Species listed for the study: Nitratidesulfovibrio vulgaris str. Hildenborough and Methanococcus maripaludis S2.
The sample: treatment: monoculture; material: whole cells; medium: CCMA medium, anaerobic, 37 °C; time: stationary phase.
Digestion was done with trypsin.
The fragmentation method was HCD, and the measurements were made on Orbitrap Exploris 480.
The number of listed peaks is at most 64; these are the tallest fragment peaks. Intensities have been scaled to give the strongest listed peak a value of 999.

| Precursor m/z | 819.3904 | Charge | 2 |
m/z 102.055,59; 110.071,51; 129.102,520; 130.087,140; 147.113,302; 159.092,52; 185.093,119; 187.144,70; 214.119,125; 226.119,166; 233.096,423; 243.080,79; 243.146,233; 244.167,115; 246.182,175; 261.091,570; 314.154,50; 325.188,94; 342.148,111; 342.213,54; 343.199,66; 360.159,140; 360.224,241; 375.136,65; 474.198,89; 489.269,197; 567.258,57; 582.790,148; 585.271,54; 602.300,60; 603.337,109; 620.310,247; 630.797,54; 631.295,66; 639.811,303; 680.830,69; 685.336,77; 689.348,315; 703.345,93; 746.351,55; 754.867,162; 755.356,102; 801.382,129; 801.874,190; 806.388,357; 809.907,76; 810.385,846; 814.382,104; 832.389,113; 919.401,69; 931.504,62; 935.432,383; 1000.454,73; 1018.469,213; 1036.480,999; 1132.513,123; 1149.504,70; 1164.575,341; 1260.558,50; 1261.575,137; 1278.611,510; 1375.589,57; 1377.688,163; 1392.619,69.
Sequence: EMVNKTEWMENVK [almost certain, 99%]
Molecular formula: C70H112N18O23S2; Precursor mass error: +4.5 ppm; Cleavages seen: 12 of 12; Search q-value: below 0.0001; Protein match: Acetolactate synthase (ilvB, Q6LZH8); Position in protein: 336-348
Fragment matches:
147.11 y(1)
246.18 y(2)
360.22 y(3)
489.27 y(4)
620.31 y(5)
806.39 y(6)
935.43 y(7)
1036.48 y(8)
1164.58 y(9)
582.79 y(9)^2
1278.61 y(10)
639.81 y(10)^2
1377.69 y(11)
689.35 y(11)^2
754.87 y(12)^2
261.09 b(2)
360.16 b(3)
474.20 b(4)
602.30 b(5)
703.35 b(6)
832.39 b(7)
1018.47 b(8)
1149.50 b(9)
129.10 y(1)-H2O
130.09 y(1)-NH3
342.21 y(3)-H2O
343.20 y(3)-NH3
631.30 y(10)-NH3^2
680.83 y(11)-NH3^2
746.35 y(12)-NH3^2
243.08 b(2)-H2O
342.15 b(3)-H2O
585.27 b(5)-NH3
685.34 b(6)-H2O
814.38 b(7)-H2O
1000.45 b(8)-H2O
102.06 a(1)
233.10 a(2)
810.39 precursor-H2O^2
214.12 int VN
243.15 int NK
375.14 int MEN
159.09 Imm-W